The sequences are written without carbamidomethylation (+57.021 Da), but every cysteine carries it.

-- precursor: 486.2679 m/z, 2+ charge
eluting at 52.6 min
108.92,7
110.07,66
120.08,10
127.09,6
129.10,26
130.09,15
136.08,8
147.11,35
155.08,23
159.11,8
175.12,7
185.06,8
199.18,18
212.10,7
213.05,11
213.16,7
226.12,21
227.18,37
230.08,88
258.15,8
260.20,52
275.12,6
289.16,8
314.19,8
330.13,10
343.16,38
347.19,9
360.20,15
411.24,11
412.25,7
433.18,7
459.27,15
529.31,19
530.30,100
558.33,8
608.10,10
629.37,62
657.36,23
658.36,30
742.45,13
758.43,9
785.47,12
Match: DNLVAVAGGR
Reliability: 0.99
Formula: C40H70N14O14
Theoretical neutral mass: 970.5196 Da
Bonds covered: 6 of 9
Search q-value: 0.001
Observed mass: 970.521 Da
Order not fixed by the main ion series: D1-N2, A5-V6
Peaks accounted for: 530.30 is y6, 230.08 is b2, 629.37 is y7, 343.16 is b3, 360.20 is y4, 742.45 is y8, 213.05 is b2-NH3, 289.16 is y3, 175.12 is y1, 213.16 is int(LV)

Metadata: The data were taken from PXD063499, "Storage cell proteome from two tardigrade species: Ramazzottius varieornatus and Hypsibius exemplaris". Species in the dataset: Ramazzottius varieornatus and Hypsibius exemplaris. Sample conditions: material: storage cells; treatment: starved 48 h. The proteins had been digested by trypsin. Acquisition details: instrument Orbitrap Exploris 480, fragmentation HCD.